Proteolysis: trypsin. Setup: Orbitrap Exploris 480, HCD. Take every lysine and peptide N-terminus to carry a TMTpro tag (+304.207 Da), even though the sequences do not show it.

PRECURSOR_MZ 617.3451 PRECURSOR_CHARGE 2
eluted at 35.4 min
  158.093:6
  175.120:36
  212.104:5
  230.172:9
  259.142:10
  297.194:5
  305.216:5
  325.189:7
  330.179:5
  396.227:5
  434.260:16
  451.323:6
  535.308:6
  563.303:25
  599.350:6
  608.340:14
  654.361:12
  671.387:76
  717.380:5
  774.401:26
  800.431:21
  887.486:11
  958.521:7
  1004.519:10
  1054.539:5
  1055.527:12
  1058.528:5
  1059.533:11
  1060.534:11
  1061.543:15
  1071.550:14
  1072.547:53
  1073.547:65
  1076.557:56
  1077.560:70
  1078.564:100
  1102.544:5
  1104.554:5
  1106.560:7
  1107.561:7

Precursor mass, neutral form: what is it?
The calculation (m/z − 1.00728) × 2 returns 1232.676 Da.

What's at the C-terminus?
R, arginine.

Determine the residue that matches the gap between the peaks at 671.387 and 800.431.
A residue mass of 129.043, that of glutamate (E), matches the observed gap of 129.044.

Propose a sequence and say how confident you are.
EEPGGLATR
Assignment confidence: high, 99%

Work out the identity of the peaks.
158.093: y(1)-NH3+, 175.120: y(1)+, 212.104: internal-PGG, 259.142: y(2)-NH3+, 305.216: intact tag, 325.189: internal-PGGL, 330.179: y(3)-NH3+, 396.227: internal-PGGLA, 434.260: b(1)+, 535.308: a(2)+, 563.303: b(2)+, 608.340: parent-H2O++, 654.361: y(7)-NH3+, 671.387: y(7)+, 717.380: b(4)+, 774.401: b(5)+, 800.431: y(8)+, 887.486: b(6)+, 958.521: b(7)+

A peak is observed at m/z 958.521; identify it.
The signal at m/z 958.521 is annotated b(7)+: the first 7 residues (EEPGGLA), charge 1+.

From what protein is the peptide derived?
RasGAP-activating-like protein 1 (Rasal1, Q9Z268), residues 577 to 585.

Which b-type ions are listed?
b1, b2, b4, b5, b6 and b7.